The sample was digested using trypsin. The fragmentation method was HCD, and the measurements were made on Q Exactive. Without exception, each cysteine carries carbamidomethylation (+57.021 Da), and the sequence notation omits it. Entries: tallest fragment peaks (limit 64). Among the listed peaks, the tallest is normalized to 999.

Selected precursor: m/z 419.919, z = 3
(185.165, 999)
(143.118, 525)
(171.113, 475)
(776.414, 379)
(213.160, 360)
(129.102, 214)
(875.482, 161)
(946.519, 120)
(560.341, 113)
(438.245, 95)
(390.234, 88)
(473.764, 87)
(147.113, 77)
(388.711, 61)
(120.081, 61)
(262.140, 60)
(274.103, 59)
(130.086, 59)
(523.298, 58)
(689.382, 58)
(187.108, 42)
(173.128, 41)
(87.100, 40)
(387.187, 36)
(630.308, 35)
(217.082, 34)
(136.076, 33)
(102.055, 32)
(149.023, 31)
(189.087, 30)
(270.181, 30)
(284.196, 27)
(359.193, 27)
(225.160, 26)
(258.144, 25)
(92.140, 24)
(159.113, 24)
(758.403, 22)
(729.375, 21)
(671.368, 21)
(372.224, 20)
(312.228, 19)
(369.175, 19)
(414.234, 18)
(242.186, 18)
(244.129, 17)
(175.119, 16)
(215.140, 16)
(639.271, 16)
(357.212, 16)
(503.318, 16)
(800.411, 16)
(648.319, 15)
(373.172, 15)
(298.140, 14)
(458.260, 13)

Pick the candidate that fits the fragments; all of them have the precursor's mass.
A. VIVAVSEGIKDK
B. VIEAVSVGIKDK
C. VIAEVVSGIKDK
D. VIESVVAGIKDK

Option A. Ion types: b and y; matched: 15 for A, 7 for B, 8 for C and 7 for D.

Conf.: firm
Peak identities: 185.165 [a_2] | 143.118 [int. VA-CO] | 171.113 [int. VA] | 776.414 [y_7] | 213.160 [b_2] | 129.102 [y_1-H2O] | 875.482 [y_8] | 946.519 [y_9] | 560.341 [y_5] | 438.245 [y_8++] | 390.234 [y_3] | 473.764 [y_9++] | 147.113 [y_1] | 388.711 [y_7++] | 262.140 [y_2] | 274.103 [int. SEG] | 130.086 [y_1-NH3] | 523.298 [y_10++] | 689.382 [y_6] | 187.108 [y_3-NH3++] | 387.187 [int. AVSE] | 217.082 [int. SE] | 102.055 [E immonium] | 189.087 [int. SE-CO] | 270.181 [int. VAV] | 284.196 [int. IVA] | 258.144 [int. AVS] | 758.403 [y_7-H2O] | 671.368 [y_6-H2O] | 372.224 [y_3-H2O] | 312.228 [b_3] | 414.234 [int. GIKD] | 242.186 [int. IK] | 244.129 [y_2-H2O] | 357.212 [int. IKD] | 503.318 [y_4] | 373.172 [int. VSEG]